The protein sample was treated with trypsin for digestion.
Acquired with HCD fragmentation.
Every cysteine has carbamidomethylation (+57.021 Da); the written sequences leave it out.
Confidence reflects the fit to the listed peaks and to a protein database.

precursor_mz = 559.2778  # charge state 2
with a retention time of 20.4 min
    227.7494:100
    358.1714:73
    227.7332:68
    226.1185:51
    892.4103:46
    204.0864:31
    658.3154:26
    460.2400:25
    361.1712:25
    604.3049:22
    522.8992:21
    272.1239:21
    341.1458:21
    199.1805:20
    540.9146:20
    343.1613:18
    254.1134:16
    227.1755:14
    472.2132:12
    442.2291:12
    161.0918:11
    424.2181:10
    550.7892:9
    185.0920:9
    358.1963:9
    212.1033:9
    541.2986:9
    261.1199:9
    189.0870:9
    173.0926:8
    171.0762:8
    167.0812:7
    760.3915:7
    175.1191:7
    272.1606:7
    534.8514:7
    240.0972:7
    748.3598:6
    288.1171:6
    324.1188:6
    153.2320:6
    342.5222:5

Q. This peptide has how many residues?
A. The peptide is 11 residues long.

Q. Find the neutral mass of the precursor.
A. Mass (neutral) 1116.541 Da, computed as (m/z − 1.00728) × 2.

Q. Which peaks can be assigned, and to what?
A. y3 at 358.1714; y6 at 658.3154; b5 at 460.2400; b4 at 361.1712; b3-H2O at 272.1239; y3-NH3 at 341.1458; b4-H2O at 343.1613; y4 at 472.2132; b5-H2O at 442.2291; a2 at 161.0918; b6-H2O at 541.2986; y2 at 261.1199; b2 at 189.0870; b2-H2O at 171.0762; b8 at 760.3915; internal-TAV at 272.1606

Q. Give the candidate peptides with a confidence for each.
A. {"STTAVVSNPQN": 0.99}